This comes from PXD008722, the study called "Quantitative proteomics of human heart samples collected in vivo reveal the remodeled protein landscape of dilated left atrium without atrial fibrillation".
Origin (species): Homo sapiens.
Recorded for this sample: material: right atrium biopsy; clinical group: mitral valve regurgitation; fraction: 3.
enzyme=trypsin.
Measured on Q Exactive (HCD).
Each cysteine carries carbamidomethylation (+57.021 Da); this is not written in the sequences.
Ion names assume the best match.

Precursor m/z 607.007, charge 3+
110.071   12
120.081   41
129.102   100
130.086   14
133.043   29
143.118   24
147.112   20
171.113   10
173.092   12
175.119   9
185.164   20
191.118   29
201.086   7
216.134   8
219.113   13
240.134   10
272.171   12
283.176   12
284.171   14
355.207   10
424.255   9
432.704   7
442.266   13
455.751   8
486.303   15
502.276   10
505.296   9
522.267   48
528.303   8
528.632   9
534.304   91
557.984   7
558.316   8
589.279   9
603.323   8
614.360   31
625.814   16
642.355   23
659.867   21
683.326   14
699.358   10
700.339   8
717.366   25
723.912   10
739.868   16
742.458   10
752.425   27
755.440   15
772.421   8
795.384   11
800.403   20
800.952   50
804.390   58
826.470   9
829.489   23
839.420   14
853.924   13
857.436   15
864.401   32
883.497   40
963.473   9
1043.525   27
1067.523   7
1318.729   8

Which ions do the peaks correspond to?
175.119: y1 +R, 272.171: y2 +P, 486.303: y4 +TL, 614.360: y5 +Q, 742.458: y6 +K, 829.489: y7 +S, 1318.729: y12, 659.867: y12^2, 723.912: y13^2 +K, 752.425: y14^2 +G, 800.952: y15^2 +P, 534.304: y15^3, 557.984: y16^3 +A, 219.113: b2 +FA, 603.323: b12^2, 191.118: a2, 283.176: int(PGK), 120.081: immonium F, 558.316: y16^3 13C

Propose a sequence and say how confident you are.
FAPGKSTTSISKQTLPR
Estimated confidence: 99%